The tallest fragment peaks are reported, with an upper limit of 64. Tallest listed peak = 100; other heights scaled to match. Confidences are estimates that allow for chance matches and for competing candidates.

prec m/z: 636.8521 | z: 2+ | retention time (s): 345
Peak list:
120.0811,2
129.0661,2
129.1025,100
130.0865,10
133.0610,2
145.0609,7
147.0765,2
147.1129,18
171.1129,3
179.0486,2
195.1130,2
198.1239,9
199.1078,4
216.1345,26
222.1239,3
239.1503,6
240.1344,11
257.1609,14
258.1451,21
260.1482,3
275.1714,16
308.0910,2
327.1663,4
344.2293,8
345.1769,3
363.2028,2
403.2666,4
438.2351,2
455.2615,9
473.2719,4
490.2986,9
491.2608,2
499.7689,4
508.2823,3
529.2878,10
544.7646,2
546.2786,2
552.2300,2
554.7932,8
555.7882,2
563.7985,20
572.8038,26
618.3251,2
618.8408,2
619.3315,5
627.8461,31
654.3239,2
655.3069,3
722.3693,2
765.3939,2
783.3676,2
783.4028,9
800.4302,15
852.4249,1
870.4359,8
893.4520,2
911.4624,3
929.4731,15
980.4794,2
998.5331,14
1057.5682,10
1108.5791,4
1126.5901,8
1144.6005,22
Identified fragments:
147.1129 y1 +K
275.1714 y2 +Q
403.2666 y3 +K
490.2986 y4 +S
800.4302 y6 +YF
929.4731 y7 +E
1057.5682 y8 +K
529.2878 y8^2+
1144.6005 y9 +S
572.8038 y9^2+
216.1345 b2 +KS
344.2293 b3 +K
473.2719 b4 +E
783.4028 b6 +YF
870.4359 b7 +S
998.5331 b8 +K
499.7689 b8^2+
1126.5901 b9 +Q
563.7985 b9^2+
129.1025 y1-H2O
130.0865 y1-NH3
257.1609 y2-H2O
258.1451 y2-NH3
911.4624 y7-H2O
198.1239 b2-H2O
199.1078 b2-NH3
455.2615 b4-H2O
618.3251 b5-H2O
765.3939 b6-H2O
852.4249 b7-H2O
491.2608 b8-NH3^2+
1108.5791 b9-H2O
554.7932 b9-H2O^2+
627.8461 p-H2O^2+
327.1663 int. SKE-H2O
345.1769 int. SKE
363.2028 int. FSK
120.0811 imm(F)
Likeliest peptide: KSKEYFSKQK (prob. 0.99)
PTMs: none
Precursor mass error: +1.8 ppm
Backbone bonds with an ion: 8 of 9
Source protein: Peroxiredoxin-1 (Prdx1, P35700)
Residues: 190-199
Protein's organism: Mus musculus
Neutral mass: 1271.690 Da

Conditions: Organism of origin: Mus musculus. No protease digestion was performed before the peptides were measured. Ions fragmented via HCD.